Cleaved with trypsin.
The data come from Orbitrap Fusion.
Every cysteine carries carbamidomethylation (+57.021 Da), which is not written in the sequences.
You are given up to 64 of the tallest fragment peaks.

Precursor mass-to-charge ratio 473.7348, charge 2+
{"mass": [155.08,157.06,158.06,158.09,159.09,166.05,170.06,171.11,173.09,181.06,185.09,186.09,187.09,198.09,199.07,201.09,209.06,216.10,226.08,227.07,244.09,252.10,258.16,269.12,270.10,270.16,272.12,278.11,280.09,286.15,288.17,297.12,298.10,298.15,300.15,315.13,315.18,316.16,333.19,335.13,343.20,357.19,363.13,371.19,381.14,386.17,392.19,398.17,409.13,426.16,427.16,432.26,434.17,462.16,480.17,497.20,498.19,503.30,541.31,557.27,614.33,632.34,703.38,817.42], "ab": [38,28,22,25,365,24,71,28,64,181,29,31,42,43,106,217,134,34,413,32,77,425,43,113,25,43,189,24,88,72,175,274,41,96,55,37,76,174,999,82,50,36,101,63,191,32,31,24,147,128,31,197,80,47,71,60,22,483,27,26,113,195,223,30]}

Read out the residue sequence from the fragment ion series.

The neutral mass calculated from the precursor m/z 473.7348 and charge 2+ is 945.455 Da.

We read the y series from the C-terminus, starting from water plus a proton (19.018):
y2 333.19: +314.17 = maybe K + W; order not shown
y3 432.26: +99.07 = V
y4 503.30: +71.04 = A
y5 632.34: +129.04 = E
y6 703.38: +71.04 = A
y7 817.42: +114.04 = N
MH+ exceeds the last y ion by 129.04, corresponding to E

In the b series, reading runs from the N-terminus and begins at a proton (1.007):
b2 244.09: +243.08 = maybe D + Q, or E + N, or G + W; order not shown
b3 315.13: +71.04 = A

Combined: ENAEAV<314.17>. These steps give only the mass of each gap.

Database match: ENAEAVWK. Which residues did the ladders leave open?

314.17 = WK (calculated 314.174)
The whole peptide comes to 945.456 Da, against 945.455 measured.

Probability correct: 99%
Assigned peaks: 158.09 int NA-CO, 159.09 imm. W, 171.11 int AV, 173.09 int AE-CO, 186.09 int NA, 201.09 int AE, 216.10 a(2), 226.08 b(2)-H2O, 227.07 b(2)-NH3, 244.09 b(2), 258.16 int VW-CO, 272.12 int AEA, 286.15 int VW, 297.12 b(3)-H2O, 298.10 b(3)-NH3, 300.15 int EAV, 315.13 b(3), 315.18 y(2)-H2O, 316.16 y(2)-NH3, 333.19 y(2), 357.19 int AVW, 371.19 int AEAV, 386.17 int NAEA, 426.16 b(4)-H2O, 432.26 y(3), 497.20 b(5)-H2O, 503.30 y(4), 614.33 y(5)-H2O, 632.34 y(5), 703.38 y(6), 817.42 y(7)